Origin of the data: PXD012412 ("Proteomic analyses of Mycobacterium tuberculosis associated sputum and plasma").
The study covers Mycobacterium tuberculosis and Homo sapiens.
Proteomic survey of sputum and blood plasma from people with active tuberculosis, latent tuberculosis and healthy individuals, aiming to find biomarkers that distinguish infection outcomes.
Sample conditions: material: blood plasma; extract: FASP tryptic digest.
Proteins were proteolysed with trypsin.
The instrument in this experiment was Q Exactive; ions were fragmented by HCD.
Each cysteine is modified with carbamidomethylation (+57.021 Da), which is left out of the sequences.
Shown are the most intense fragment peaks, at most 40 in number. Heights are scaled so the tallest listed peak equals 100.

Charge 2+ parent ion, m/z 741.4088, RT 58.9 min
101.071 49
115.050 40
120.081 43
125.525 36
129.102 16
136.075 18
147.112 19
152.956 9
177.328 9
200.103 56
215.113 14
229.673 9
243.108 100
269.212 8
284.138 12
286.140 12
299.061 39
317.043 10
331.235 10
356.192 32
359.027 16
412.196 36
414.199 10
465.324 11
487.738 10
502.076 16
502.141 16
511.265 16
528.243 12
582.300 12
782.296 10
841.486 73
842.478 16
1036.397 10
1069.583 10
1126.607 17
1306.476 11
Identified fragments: 243.108: b2 | 841.486: y7 | 101.071: immonium Q | 115.050: b1 | 412.196: internal PWQ | 356.192: b3 | 147.112: y1 | 1126.607: y10 | 511.265: internal PWQV | 129.102: y1-H2O | 215.113: a2 | 528.243: b5 | 582.300: internal PWQVA | 286.140: internal LGD | 331.235: y3 | 1069.583: y9 | 414.199: internal QLGD
Call: (carb)-AQLGDLPWQVAIK (fairly high, 85%)
Molecular formula: C68H108N18O19; Precursor mass error: -0.5 ppm; Matched intensity: 56%; Protein match: Complement factor I (CFI, P05156); Taxon: Homo sapiens; Order not shown by the fragments: P7-V10, A11-I12